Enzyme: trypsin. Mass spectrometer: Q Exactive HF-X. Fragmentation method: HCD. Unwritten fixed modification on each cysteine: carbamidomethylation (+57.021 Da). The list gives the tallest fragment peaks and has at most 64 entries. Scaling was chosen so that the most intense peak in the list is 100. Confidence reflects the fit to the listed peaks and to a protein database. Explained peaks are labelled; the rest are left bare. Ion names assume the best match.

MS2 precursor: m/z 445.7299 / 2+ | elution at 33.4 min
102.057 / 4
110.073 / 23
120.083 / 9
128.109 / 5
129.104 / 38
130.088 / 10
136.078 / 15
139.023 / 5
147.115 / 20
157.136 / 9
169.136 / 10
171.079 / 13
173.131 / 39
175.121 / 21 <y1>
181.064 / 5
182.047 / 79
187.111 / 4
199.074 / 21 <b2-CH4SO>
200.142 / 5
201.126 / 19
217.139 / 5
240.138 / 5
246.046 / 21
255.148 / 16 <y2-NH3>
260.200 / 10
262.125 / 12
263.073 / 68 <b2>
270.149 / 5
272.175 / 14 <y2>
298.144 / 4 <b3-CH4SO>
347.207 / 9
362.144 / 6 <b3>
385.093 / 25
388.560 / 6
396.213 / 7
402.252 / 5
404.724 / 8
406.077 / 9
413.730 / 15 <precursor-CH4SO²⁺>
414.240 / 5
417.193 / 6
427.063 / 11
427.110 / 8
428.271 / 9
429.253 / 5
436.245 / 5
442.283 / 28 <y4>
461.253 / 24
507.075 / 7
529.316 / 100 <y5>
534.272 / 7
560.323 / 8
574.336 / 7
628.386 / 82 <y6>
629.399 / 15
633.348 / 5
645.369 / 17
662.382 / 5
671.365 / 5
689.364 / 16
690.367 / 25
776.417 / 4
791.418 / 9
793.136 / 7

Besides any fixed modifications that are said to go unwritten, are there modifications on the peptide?
Yes, list oxidation on M2.

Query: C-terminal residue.
The residue is arginine (R).

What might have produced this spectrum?
DM[+15.9949]VSGLPR - 0.99

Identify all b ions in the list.
b2 and b3.